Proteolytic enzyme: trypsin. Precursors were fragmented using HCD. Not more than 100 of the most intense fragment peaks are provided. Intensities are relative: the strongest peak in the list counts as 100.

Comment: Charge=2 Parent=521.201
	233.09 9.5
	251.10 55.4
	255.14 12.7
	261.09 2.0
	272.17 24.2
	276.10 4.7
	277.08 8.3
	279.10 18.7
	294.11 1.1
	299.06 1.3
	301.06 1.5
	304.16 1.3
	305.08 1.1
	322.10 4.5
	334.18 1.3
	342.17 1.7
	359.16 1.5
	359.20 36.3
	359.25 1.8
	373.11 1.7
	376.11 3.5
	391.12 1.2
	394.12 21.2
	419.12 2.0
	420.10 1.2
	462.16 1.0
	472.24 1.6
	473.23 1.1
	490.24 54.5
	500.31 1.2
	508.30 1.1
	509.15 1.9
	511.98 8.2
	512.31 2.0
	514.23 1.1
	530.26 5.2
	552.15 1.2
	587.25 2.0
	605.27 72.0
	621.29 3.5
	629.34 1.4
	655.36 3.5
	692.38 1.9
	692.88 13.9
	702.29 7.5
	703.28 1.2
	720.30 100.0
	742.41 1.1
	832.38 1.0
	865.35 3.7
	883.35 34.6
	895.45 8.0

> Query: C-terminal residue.
Residue: arginine (R).

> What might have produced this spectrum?
(carb)-DYDDMSPR
Match confidence: 99%
Other contenders: nothing close

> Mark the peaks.
- y2 +PR, 272.17
- y3 +S, 359.20
- y4 +M, 490.24
- y5 +D, 605.27
- y6 +D, 720.30
- y7 +Y, 883.35
- b2 +(carb)-DY, 322.10
- b4 +DD, 552.15
- y2-NH3, 255.14
- y3-NH3, 342.17
- y4-H2O, 472.24
- y5-H2O, 587.25
- y6-H2O, 702.29
- y7-H2O, 865.35
- b3-H2O, 419.12
- a2, 294.11
- int YD-CO, 251.10
- int YD, 279.10
- int YDD, 394.12

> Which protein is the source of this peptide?
Heterogeneous nuclear ribonucleoprotein K (HNRNPK, P61978), residues 279 to 286.

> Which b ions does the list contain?
b2 and b4.